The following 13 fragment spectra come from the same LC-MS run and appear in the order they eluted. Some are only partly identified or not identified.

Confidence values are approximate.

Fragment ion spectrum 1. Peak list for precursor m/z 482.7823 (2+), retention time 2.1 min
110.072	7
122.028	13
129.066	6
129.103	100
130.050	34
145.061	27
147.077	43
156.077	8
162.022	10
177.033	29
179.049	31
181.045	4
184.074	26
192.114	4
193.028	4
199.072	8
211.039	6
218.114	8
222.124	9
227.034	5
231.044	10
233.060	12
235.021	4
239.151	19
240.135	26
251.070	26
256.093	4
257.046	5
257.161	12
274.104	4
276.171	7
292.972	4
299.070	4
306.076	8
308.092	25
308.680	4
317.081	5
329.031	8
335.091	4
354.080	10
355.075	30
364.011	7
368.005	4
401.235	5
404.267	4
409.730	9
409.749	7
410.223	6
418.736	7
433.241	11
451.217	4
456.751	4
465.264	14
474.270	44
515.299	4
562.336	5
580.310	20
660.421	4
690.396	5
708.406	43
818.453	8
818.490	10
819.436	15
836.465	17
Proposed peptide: KQKFKSAQ - 90%
Annotation:
147.08	y1
218.11	y2
433.24	y4
580.31	y5
708.41	y6
836.47	y7
418.74	y7++
257.16	b2
660.42	b5
818.49	b7
409.75	b7++
129.07	y1-H2O
130.05	y1-NH3
690.40	y6-H2O
818.45	y7-H2O
819.44	y7-NH3
409.73	y7-H2O++
410.22	y7-NH3++
239.15	b2-H2O
240.14	b2-NH3
515.30	b4-NH3
401.24	b7-NH3++
474.27	prec-NH3++
276.17	int. KF
404.27	int. KFK

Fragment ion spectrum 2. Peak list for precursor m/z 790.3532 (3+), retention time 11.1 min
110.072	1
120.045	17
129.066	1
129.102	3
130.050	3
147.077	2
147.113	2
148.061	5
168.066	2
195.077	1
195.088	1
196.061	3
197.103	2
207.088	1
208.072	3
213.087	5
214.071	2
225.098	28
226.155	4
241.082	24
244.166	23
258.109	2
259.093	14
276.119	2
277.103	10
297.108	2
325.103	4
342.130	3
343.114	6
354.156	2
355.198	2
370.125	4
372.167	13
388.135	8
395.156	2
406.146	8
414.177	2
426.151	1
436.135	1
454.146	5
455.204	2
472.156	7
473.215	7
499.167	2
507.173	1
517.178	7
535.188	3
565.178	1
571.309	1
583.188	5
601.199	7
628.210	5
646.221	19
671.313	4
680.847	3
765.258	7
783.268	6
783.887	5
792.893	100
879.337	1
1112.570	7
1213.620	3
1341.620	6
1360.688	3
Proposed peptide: no peptide assigned

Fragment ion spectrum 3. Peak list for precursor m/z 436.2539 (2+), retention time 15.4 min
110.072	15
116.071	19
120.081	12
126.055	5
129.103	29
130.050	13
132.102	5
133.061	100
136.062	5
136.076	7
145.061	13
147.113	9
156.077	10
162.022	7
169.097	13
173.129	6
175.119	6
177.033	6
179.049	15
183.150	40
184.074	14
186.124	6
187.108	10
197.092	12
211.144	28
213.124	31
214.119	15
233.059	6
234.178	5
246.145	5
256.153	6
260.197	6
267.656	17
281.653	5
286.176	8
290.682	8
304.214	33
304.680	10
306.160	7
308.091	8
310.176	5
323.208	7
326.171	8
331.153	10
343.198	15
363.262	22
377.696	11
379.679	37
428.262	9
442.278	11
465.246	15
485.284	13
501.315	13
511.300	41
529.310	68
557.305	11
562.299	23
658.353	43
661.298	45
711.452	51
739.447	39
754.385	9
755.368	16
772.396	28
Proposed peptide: RTVATPLN - 80%
Annotation:
133.06	y1
246.15	y2
343.20	y3
428.26	b4
529.31	b5
739.45	b7
326.17	y3-NH3
511.30	b5-H2O
256.15	b5-H2O++
304.68	b6-H2O++
501.32	a5
711.45	a7

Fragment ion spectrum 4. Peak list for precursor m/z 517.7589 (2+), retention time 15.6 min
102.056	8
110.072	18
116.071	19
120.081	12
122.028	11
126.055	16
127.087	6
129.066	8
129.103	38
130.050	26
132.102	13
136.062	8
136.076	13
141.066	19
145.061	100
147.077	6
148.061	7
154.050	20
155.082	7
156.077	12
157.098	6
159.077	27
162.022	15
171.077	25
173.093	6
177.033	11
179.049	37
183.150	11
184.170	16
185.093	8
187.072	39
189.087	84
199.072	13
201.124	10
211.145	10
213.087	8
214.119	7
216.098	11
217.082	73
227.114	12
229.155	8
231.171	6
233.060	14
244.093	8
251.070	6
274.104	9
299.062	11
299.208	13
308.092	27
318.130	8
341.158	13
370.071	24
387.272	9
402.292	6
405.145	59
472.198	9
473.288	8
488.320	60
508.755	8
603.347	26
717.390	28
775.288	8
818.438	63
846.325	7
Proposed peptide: SETNDTRVL - 99%
Annotation:
132.10	y1
231.17	y2
387.27	y3
488.32	y4
603.35	y5
717.39	y6
818.44	y7
217.08	b2
318.13	b3
199.07	b2-H2O
189.09	a2
508.76	prec-H2O++
102.06	imm(E)

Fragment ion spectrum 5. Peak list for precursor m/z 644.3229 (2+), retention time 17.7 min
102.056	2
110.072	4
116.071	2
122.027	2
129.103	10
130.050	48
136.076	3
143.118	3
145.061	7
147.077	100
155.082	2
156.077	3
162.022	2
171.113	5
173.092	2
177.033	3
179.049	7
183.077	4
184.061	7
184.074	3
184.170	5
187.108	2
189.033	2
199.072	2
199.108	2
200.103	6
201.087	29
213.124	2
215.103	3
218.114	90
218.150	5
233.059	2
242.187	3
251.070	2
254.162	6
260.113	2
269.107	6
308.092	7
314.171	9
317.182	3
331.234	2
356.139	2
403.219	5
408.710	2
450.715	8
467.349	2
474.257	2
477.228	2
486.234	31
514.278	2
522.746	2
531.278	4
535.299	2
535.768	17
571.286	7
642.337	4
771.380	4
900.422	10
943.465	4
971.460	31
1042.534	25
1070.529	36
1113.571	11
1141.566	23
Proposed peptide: RPPYQEEAVAQ - 98%
Annotation:
147.08	y1
218.11	y2
317.18	y3
254.16	b2
514.28	b4
642.34	b5
771.38	b6
900.42	b7
450.72	b7++
971.46	b8
486.23	b8++
1070.53	b9
535.77	b9++
1141.57	b10
571.29	b10++
130.05	y1-NH3
200.10	y2-H2O
201.09	y2-NH3
477.23	b8-H2O++
943.47	a8
1042.53	a9
1113.57	a10
143.12	int. AV-CO
171.11	int. AV
102.06	imm(E)
136.08	imm(Y)

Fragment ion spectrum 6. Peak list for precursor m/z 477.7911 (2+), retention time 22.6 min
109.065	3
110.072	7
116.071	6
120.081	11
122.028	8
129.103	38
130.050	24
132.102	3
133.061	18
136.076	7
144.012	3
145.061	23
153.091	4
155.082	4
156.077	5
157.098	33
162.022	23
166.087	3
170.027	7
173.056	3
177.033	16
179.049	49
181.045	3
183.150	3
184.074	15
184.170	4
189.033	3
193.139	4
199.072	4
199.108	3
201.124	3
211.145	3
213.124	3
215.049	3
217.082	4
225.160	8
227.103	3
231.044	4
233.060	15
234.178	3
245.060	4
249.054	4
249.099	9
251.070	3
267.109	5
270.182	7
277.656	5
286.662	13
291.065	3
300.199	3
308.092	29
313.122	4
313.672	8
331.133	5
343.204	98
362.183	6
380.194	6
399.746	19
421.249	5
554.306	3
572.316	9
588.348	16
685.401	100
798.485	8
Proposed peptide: GVLPGKRDL - 85%
Annotation:
132.10	y1
588.35	y5
685.40	y6
343.20	y6++
798.49	y7
399.75	y7++
157.10	b2
270.18	b3
129.10	a2
155.08	int. PG
183.15	int. LP-CO
211.15	int. LP
554.31	int. PGKRD

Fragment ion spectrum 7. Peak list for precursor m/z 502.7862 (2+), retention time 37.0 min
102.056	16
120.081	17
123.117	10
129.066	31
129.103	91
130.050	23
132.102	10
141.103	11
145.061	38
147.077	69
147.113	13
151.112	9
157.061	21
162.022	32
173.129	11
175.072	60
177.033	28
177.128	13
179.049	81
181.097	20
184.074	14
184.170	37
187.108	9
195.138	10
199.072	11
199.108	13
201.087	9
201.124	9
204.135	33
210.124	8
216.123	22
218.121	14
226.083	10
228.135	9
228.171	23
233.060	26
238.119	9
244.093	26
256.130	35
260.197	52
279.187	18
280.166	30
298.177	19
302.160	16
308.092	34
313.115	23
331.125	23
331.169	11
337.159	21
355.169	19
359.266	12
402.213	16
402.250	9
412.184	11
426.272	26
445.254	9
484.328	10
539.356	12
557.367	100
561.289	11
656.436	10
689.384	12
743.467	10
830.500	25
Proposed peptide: SSSSVPTVKL - 99%
Annotation:
132.10	y1
260.20	y2
359.27	y3
557.37	y5
279.19	y5++
656.44	y6
743.47	y7
830.50	y8
175.07	b2
539.36	y5-H2O
157.06	b2-H2O
244.09	b3-H2O
331.13	b4-H2O
147.08	a2
280.17	int. VPT-H2O
298.18	int. VPT
426.27	int. PTVK

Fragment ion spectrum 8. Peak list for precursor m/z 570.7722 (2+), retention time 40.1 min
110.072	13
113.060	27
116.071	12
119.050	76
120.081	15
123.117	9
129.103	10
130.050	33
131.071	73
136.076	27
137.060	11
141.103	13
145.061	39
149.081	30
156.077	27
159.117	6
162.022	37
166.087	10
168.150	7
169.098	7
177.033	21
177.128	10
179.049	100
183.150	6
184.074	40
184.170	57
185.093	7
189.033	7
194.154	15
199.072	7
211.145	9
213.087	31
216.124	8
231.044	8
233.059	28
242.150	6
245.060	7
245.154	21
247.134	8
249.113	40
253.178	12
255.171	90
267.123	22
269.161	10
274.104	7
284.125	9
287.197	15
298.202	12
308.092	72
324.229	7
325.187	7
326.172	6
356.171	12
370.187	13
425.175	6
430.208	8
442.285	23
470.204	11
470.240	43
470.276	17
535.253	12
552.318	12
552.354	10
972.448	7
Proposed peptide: APDMDTLQIH - 55%
Annotation:
156.08	y1
269.16	y2
972.45	y8
535.25	y9++
169.10	b2
284.13	b3
141.10	a2
110.07	imm(H)

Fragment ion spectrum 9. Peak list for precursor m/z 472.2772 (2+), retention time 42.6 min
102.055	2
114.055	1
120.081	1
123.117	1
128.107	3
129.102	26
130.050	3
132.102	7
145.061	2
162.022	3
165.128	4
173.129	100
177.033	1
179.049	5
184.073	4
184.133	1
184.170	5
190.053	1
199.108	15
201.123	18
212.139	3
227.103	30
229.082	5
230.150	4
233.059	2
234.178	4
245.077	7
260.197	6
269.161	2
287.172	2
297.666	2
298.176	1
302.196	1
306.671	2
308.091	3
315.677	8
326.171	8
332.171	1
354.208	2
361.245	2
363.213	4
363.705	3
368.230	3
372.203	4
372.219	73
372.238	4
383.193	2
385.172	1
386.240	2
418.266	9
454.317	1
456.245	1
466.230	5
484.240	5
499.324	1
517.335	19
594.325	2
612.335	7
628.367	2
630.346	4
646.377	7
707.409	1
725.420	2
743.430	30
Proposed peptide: SLPEVGTKL - 98%
Annotation:
132.10	y1
260.20	y2
361.25	y3
418.27	y4
517.34	y5
646.38	y6
743.43	y7
372.22	y7++
201.12	b2
298.18	b3
499.32	y5-H2O
628.37	y6-H2O
725.42	y7-H2O
363.21	y7-H2O++
363.71	y7-NH3++
173.13	a2
199.11	int. PE-CO
212.14	int. TK-H2O
227.10	int. PE
230.15	int. TK
269.16	int. GTK-H2O
287.17	int. GTK
326.17	int. PEV
383.19	int. PEVG
386.24	int. VGTK
484.24	int. PEVGT
612.34	int. PEVGTK
102.06	imm(E)

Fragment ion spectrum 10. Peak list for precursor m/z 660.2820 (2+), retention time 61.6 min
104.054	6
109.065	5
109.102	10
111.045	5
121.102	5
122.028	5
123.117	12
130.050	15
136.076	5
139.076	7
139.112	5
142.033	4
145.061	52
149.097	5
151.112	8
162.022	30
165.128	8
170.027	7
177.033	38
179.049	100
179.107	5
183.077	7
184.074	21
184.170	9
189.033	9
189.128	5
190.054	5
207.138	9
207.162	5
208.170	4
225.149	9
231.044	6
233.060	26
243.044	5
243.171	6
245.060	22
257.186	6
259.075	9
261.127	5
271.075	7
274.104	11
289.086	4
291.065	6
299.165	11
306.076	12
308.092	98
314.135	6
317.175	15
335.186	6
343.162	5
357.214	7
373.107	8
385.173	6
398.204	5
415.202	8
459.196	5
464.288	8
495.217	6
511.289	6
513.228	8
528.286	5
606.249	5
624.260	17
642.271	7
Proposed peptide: unassigned

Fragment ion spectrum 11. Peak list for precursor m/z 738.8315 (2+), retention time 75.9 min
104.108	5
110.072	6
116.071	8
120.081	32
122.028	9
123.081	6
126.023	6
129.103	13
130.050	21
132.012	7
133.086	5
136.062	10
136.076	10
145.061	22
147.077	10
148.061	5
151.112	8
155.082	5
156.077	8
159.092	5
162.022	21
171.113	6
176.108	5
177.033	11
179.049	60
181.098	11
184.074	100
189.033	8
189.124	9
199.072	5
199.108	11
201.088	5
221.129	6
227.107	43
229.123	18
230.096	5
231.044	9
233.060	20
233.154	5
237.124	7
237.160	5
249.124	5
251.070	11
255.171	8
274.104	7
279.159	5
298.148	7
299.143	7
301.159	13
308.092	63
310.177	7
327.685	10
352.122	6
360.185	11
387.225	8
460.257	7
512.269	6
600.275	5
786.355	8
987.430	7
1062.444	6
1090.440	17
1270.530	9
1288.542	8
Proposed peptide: DAREQWSNCPTIG - 90%
Annotation:
189.12	y2
387.23	y4
600.28	b5
786.36	b6
987.43	b8
1090.44	b9
1288.54	b11
171.11	y2-H2O
1270.53	b11-H2O
1062.44	a9
159.09	imm(W)

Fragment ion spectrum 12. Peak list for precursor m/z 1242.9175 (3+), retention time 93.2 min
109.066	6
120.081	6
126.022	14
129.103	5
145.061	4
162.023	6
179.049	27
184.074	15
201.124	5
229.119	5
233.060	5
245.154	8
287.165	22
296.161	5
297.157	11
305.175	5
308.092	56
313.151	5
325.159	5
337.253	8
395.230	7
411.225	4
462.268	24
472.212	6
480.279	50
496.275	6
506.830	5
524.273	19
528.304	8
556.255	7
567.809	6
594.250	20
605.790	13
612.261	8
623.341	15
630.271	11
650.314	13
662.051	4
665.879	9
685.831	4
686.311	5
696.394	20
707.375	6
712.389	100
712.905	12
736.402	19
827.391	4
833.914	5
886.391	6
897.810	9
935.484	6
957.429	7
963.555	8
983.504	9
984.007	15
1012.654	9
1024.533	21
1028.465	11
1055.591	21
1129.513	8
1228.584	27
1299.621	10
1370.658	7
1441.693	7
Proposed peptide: no confident match

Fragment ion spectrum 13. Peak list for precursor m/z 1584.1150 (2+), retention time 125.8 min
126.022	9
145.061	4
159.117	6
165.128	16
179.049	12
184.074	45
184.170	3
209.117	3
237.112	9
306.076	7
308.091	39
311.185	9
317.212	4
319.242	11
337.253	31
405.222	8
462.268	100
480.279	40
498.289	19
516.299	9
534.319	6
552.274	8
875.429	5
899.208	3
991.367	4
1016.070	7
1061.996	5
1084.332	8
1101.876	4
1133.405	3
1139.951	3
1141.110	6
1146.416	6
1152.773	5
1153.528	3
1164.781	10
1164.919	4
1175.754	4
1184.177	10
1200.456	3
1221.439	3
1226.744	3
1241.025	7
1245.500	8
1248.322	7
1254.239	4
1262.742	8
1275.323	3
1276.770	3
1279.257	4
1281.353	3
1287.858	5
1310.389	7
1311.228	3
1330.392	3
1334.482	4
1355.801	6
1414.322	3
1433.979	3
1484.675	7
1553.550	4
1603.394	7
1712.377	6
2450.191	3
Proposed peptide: unassigned

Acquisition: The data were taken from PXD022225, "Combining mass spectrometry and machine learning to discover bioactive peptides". Sample species: Mus musculus. Peptidome map of seven metabolically active mouse tissues (liver, muscle, ileum, brain, pancreas, epididymal and subcutaneous fat) from four diabetes-research mouse groups: leptin receptor-deficient db/db versus db/+ on C57BL/KS, and C57BL/6J on low-fat versus high-fat diet, with 12 animals per group. The data were used to train a machine learning model that ranks candidate bioactive peptides, some of which were then tested for function. Heat-stabilized tissue extracted with 0.5% acetic acid or 6 M urea, 10 kDa MWCO filtration, C8 StageTips, no reduction/alkylation; nano-LC C18 160 min gradient on Q Exactive/QE HF, top6 HCD DDA. Sample details: material: liver; strain: C57BL/KS; genotype: Lepr db/+; health: lean control; time: age 15 weeks. No protease digestion was performed before the peptides were measured. Spectra were acquired by HCD fragmentation.